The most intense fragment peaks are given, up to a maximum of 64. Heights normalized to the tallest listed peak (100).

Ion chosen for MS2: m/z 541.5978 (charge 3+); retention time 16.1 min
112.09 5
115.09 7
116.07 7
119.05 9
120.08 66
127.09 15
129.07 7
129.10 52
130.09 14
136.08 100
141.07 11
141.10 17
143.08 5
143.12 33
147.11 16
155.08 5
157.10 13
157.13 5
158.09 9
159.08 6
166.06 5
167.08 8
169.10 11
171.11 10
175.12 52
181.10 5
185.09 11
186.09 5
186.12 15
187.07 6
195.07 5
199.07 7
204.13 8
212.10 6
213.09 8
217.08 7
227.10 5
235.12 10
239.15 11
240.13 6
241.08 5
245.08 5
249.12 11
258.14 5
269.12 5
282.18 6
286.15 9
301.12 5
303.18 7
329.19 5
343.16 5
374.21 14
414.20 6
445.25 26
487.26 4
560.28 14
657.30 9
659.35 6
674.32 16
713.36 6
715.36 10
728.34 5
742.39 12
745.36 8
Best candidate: [Carbamidomethyl]-IKEASEYANDAAQR (70%); IK[Carbamidomethyl]EASEYANDAAQR (15%)
The doubt is over which residue is modified.
Interpreted peaks, assuming the first:
- imm. R-NH3, 112.09
- int AA-CO, 115.09
- imm. Y, 136.08
- int AS-H2O, 141.07
- b2-H2O++, 141.10
- int AA, 143.08
- a1, 143.12
- y1-NH3, 158.09
- int AS, 159.08
- b1, 171.11
- y1, 175.12
- int AN, 186.09
- int DA, 187.07
- int SE-H2O, 199.07
- int SE, 217.08
- int KE-H2O, 240.13
- int KE, 258.14
- b2-NH3, 282.18
- y2-NH3, 286.15
- int AND, 301.12
- y2, 303.18
- y3, 374.21
- y4, 445.25
- y5, 560.28
- y6-NH3, 657.30
- y6, 674.32
- b6, 715.36
- y7-NH3, 728.34
- y7, 745.36

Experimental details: Proteolysis: trypsin. Fragmentation was carried out by HCD.